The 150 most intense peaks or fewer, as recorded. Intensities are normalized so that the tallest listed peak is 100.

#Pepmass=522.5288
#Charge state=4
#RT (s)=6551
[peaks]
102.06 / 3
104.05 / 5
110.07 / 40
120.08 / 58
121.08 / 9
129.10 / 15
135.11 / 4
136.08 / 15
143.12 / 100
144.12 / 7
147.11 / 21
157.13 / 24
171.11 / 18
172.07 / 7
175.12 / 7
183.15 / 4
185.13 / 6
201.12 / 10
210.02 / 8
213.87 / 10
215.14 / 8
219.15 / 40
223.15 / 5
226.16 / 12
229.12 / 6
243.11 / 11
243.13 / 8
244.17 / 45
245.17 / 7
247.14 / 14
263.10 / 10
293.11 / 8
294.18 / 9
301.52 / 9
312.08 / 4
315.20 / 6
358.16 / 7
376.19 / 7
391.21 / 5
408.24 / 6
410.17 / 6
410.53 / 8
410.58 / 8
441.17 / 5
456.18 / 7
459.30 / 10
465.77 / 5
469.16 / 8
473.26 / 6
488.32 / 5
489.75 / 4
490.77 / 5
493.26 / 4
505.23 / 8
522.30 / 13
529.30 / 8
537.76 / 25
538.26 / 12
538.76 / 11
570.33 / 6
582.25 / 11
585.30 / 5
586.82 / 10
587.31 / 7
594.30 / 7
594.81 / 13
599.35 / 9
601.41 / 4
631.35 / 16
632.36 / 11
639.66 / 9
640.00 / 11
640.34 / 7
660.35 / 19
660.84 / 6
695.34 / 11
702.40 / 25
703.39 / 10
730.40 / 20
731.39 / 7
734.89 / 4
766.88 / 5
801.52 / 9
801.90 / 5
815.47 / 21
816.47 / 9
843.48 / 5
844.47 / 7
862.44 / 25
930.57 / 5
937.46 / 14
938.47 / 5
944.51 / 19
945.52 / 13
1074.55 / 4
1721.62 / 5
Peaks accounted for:
ion	m/z
y1 +K	147.11
y2 +P	244.17
y3 +A	315.20
y6 +VNA	599.35
y7 +M	730.40
y8 +I	843.48
y9++ +H	490.77
y14+++	529.30
y17+++ +DTD	639.66
b2 +GL	171.11
y1-H2O	129.10
y2-H2O	226.16
a2	143.12
int(DTDH)	469.16
immonium E	102.06
immonium M	104.05
immonium H	110.07
a2 13C	144.12
y2 13C	245.17
y17+++ 13C	640.00
y17+++ 13C2	640.34
Possible peptides:
1. GLDTDHLIIEHIMVNAAPK - near certain, 99%
Modifications: none | Molecular formula: C92H151N25O28S | Error: -1.0 ppm | Bond coverage: 9 of 18 | Precursor neutral mass: 2086.086 Da

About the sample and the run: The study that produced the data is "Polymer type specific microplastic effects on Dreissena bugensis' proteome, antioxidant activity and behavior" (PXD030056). The sample originates from Dreissena rostriformis bugensis. The sample: material: digestive gland. The sample was digested using trypsin. MS/MS acquired on Q Exactive HF-X.